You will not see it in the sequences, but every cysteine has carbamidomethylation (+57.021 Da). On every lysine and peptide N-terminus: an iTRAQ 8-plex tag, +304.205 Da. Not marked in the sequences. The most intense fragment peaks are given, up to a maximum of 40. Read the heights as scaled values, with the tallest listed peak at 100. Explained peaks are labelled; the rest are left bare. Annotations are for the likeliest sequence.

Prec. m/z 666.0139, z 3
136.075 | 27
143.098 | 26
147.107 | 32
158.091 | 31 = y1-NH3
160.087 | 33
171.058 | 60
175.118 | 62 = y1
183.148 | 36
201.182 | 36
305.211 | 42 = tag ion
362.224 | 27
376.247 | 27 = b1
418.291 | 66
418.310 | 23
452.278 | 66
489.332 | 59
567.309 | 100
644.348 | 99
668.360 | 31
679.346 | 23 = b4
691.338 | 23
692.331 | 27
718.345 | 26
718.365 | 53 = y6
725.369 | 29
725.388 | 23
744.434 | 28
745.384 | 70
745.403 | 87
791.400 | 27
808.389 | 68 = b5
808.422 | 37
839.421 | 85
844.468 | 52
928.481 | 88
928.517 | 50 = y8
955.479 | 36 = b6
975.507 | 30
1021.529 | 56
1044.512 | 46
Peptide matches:
* ASSEEFIPIFANNPR (99%)
Chemical formula: C83[13C]7H138N23[15N]O27 | Theoretical neutral mass: 1995.0368 Da | Error: -8.5 ppm | Backbone bonds with an ion: 7 of 14 | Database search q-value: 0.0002 | From protein: Vacuolar protein sorting-associated protein 11 homolog (Vps11, Q91W86) | Taxon: Mus musculus | Observed mass: 1995.020 Da

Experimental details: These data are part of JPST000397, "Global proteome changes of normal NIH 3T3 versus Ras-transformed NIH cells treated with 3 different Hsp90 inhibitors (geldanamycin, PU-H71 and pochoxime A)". Derived from Mus musculus. Sample details: material: cultured fibroblast cells; time: 24 h treatment; medium: DMEM with 10% fetal bovine serum; mixed in run: normal NIH-3T3 and Ras-transformed NIH-3T3 cells treated with vehicle (DMSO), geldanamycin, PU-H71 or pochoxime A. Digestion: trypsin. MS/MS acquired on TripleTOF 5600.